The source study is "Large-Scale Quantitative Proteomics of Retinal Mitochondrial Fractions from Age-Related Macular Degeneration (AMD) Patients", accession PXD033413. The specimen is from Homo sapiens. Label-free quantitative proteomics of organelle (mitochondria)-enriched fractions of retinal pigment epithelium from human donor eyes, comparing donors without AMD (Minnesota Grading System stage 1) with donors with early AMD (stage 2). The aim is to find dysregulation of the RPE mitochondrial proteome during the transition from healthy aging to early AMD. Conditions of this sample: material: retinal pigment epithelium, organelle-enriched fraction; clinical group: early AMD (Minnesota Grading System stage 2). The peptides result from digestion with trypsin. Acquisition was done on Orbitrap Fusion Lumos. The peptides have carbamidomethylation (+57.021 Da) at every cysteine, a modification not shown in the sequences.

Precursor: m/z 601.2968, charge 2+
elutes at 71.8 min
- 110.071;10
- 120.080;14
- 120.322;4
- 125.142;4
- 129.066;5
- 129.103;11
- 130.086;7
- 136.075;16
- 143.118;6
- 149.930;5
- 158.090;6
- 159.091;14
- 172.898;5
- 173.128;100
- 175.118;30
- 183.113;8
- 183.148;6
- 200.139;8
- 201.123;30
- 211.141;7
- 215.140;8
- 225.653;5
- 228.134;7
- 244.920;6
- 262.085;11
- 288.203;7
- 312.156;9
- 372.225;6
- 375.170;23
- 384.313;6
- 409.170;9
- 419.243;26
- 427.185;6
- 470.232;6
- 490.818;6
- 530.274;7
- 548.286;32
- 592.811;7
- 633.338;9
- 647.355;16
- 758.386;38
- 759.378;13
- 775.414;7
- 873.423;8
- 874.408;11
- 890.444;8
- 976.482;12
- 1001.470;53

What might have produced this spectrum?
  SLE[-18.0106]DQVEMLR (prob. 0.85)

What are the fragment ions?
158.09 y1-NH3, 173.13 a2, 175.12 y1, 183.11 b2-H2O, 200.14 internal QV-CO, 201.12 b2, 228.13 internal QV, 288.20 y2, 312.16 b3, 409.17 b4-H2O, 419.24 y3, 427.19 b4, 530.27 y4-H2O, 548.29 y4, 647.36 y5, 758.39 y6-NH3, 775.41 y6, 873.42 y7-NH3, 890.44 y7, 1001.47 y8